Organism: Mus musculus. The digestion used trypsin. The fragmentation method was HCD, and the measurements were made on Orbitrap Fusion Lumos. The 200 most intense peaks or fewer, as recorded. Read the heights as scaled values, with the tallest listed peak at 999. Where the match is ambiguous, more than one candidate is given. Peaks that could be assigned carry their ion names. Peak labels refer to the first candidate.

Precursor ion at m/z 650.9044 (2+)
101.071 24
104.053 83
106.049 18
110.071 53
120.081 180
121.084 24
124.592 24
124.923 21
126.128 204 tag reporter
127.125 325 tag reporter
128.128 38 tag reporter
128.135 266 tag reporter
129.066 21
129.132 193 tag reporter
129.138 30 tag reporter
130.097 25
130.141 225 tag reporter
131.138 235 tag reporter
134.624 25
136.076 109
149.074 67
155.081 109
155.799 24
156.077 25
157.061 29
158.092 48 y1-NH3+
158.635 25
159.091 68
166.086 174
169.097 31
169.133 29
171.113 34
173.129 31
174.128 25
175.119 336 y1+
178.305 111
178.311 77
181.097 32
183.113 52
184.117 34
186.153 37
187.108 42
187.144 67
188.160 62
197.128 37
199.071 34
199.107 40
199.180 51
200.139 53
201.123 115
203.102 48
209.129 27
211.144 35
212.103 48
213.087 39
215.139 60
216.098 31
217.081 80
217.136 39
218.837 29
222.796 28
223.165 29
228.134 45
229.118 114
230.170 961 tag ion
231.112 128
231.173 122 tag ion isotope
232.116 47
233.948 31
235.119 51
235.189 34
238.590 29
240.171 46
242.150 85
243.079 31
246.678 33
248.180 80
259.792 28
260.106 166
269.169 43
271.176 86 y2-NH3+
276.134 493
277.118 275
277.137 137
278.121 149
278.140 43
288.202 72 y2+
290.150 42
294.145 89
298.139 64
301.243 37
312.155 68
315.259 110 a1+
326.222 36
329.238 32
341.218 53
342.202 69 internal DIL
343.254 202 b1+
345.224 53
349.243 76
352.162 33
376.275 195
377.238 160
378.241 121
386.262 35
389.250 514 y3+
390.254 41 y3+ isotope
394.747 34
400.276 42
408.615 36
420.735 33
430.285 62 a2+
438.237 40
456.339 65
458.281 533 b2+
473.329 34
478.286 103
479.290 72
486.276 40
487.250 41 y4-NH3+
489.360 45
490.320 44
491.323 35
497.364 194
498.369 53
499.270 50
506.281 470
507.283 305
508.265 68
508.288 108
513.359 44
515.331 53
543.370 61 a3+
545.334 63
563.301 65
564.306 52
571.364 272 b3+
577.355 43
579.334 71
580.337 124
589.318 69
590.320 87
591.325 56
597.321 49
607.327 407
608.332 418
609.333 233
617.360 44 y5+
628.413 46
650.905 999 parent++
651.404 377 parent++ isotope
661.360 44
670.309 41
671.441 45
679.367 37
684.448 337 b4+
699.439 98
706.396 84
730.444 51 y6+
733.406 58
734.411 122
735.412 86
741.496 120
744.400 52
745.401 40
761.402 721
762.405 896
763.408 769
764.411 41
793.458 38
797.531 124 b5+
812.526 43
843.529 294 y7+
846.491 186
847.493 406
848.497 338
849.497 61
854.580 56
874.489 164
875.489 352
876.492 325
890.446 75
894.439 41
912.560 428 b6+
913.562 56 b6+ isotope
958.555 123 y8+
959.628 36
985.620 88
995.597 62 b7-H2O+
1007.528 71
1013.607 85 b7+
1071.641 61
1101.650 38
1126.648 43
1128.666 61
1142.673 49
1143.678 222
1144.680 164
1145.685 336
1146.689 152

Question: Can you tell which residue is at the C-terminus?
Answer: Residue: arginine (R).

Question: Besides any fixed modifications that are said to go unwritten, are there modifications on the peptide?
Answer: Yes, the peptide carries a TMT 6/10/11-plex tag on the N-terminus.

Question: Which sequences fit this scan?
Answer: (tmt)-IDILLDTIR, 0.99

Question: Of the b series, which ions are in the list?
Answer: b1, b2, b3, b4, b5, b6 and b7.

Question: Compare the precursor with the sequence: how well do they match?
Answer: The mass error is -1.7 ppm, as the calculated m/z is 650.9055.